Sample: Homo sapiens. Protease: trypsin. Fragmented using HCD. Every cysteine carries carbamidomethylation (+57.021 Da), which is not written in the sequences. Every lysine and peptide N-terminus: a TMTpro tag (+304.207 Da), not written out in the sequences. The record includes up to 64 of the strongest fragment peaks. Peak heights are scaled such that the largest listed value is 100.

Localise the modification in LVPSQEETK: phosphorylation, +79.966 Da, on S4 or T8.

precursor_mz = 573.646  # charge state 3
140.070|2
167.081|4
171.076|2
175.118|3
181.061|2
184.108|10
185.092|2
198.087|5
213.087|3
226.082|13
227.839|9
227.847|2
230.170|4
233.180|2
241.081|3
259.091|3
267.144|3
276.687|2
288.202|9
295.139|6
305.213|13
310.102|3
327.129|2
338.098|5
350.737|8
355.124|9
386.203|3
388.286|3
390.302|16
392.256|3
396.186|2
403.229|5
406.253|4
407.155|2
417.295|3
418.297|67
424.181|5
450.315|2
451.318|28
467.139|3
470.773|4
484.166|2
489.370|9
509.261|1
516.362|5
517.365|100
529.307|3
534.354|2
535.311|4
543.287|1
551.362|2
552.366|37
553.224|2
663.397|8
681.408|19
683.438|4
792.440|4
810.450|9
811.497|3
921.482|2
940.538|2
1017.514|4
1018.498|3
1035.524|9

The modified residue is S4: LVPS[Phospho]QEETK. There is a fit between y2 at 552.366, y3 at 681.408 and y4 at 810.450 and S4, and none between y2 at 552.366, y3 at 681.408 and y4 at 810.450 and T8.

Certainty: 99%
Explained peaks:
451.318 y1 +K
552.366 y2 +T
276.687 y2++
681.408 y3 +E
810.450 y4 +E
418.297 b1 +L
517.365 b2 +V
534.354 y2-H2O
663.397 y3-H2O
792.440 y4-H2O
921.482 y5-NH3
683.438 b4-H3PO4
811.497 b5-H3PO4
940.538 b6-H3PO4
390.302 a1
489.370 a2
241.081 int EE-H2O
259.091 int EE
305.213 intact tag